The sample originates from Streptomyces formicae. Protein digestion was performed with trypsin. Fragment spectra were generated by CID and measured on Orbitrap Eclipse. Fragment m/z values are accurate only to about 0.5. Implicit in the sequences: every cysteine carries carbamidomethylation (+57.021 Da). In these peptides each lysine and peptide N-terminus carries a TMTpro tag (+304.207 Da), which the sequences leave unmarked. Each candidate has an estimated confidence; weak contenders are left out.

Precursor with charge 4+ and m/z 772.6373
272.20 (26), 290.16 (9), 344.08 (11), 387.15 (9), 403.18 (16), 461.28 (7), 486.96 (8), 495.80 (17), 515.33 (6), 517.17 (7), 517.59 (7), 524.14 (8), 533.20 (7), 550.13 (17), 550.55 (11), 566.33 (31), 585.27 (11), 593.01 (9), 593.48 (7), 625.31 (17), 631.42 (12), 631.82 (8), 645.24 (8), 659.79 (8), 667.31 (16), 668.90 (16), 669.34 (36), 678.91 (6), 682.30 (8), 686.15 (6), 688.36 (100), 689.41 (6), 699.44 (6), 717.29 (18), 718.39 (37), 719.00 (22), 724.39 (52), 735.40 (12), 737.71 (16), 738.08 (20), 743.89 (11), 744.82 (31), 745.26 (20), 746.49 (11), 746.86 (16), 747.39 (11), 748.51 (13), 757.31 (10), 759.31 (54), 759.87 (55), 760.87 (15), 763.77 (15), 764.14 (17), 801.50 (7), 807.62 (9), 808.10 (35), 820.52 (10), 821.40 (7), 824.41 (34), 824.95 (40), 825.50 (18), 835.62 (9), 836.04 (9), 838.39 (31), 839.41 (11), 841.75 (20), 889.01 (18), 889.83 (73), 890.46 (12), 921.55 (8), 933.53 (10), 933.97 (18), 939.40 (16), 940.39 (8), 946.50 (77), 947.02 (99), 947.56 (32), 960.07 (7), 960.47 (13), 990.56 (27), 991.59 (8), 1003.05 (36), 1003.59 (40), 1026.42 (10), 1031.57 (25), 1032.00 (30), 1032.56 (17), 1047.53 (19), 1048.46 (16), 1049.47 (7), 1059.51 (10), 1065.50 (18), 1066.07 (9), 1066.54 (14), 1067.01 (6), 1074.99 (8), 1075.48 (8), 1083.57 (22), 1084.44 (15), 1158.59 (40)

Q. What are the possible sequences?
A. IYPDRDGQWIVEDLGSTNGTYLDR [99%]

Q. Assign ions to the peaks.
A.
b_13^2	946.50
y_6	724.39
b_9^2	718.39
b_14^2	1003.05
b_11^2	824.41
y_4	566.33
y_7	838.39
y_2-18	272.20
b_15^2	1031.57
y_10	1083.57
b_6-17	1047.53
b_12^2	889.01
y_10-18	1065.50
b_8^2	625.31
y_3	403.18
b_6-17+i	1048.46
y_5	667.31
y_8	939.40
y_10+i	1084.44
y_7+i	839.41
y_9	1026.42
y_2	290.16
y_8+i	940.39
b_16^2	1074.99
y_8-18 or a_5	921.55

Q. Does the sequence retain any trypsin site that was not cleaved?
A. The count is 1, after R5.

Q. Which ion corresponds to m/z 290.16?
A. m/z 290.16 is assigned as y_2, that is, the last 2 residues (DR), charge 1+.

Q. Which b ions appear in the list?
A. b8, b9, b11, b12, b13, b14, b15 and b16.